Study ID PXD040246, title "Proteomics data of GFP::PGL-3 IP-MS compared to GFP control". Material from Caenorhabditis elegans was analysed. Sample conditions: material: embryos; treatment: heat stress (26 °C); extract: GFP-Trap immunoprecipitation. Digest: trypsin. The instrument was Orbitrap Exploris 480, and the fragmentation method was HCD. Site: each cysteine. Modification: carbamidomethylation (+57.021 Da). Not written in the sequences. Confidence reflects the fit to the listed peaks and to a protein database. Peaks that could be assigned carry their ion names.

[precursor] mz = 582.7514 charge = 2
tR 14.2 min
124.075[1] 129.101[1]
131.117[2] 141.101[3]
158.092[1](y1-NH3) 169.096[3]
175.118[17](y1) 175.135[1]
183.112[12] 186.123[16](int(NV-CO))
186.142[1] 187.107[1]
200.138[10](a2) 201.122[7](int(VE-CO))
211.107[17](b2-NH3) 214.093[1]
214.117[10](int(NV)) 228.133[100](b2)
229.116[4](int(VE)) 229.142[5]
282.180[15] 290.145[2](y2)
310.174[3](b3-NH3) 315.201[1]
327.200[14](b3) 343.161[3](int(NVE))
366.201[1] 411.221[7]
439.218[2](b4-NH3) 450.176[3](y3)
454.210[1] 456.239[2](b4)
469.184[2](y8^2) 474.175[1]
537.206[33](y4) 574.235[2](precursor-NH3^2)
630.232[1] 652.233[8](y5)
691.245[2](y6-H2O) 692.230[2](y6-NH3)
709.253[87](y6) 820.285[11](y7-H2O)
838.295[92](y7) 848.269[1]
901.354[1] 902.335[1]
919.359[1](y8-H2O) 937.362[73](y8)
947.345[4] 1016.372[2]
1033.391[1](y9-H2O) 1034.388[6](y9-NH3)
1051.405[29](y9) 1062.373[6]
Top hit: INVEGDSCDR
Probability: 99%
Calculated monoisotopic mass: 1163.4877 Da
Precursor mass error: +0.5 ppm
Intensity explained: 88%
Cleavages seen: 9 of 9
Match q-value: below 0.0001
Protein: Laminin-like protein epi-1 (epi-1, Q21313)
Organism: Caenorhabditis elegans
Neutral mass: 1163.488 Da